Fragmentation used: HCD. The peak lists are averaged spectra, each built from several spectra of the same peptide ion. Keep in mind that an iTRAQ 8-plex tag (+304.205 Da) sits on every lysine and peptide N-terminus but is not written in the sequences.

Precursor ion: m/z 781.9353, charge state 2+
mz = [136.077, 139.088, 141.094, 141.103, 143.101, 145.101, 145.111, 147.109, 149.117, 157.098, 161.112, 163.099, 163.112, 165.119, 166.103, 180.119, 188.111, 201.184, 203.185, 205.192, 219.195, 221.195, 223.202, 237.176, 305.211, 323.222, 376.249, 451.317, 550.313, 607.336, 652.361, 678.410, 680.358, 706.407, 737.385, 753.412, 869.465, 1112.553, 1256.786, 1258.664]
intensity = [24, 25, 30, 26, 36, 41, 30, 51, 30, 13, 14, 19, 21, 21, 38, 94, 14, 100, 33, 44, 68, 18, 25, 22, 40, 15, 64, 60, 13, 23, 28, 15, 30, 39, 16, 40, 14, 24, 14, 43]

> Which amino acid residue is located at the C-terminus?
Lysine, symbol K.

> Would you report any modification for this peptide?
No.

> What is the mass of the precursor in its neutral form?
1561.856 Da, calculated as (m/z − 1.00728) × 2.

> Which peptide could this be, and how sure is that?
ASSGVYQDK
Confidence: 0.99
Alternatives: n/a

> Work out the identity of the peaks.
451.317 -> y1, 376.249 -> b1, 550.313 -> b3, 607.336 -> b4, 706.407 -> b5, 869.465 -> b6, 1112.553 -> b8, 678.410 -> a5, 136.077 -> immonium Y, 305.211 -> cleaved tag

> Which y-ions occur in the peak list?
y1.

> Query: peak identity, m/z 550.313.
The ion observed at m/z 550.313 is b3. It represents the first 3 residues (ASS), charge 1+.

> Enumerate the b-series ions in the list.
b1, b3, b4, b5, b6 and b8.